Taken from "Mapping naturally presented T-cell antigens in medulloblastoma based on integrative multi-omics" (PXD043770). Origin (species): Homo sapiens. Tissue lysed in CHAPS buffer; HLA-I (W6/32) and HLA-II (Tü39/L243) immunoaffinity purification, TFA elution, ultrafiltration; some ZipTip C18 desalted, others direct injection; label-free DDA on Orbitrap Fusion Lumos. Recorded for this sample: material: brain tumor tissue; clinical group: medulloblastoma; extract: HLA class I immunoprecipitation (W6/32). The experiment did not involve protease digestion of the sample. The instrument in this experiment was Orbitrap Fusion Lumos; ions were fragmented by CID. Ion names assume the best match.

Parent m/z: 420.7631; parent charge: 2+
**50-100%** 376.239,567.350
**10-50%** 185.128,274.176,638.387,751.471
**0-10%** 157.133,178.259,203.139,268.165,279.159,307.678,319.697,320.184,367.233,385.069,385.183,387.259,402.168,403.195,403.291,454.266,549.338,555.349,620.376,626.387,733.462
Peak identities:
y2 +LA	203.139
y3 +A	274.176
y4 +L	387.259
y6 +PA	555.349
y7 +A	626.387
b5	454.266
b6 +L	567.350
b7 +A	638.387
b8 +L	751.471
y2-H2O	185.128
b3-H2O	268.165
b6-H2O	549.338
b7-H2O	620.376
b8-H2O	733.462
ID: LTAPALALA [secure]
Matched intensity: 71%
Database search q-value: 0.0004
Source protein: Amyloid beta precursor like protein 2 (APLP2, Q06481)
Residues: 23-31
Organism: Homo sapiens
Observed mass: 839.512 Da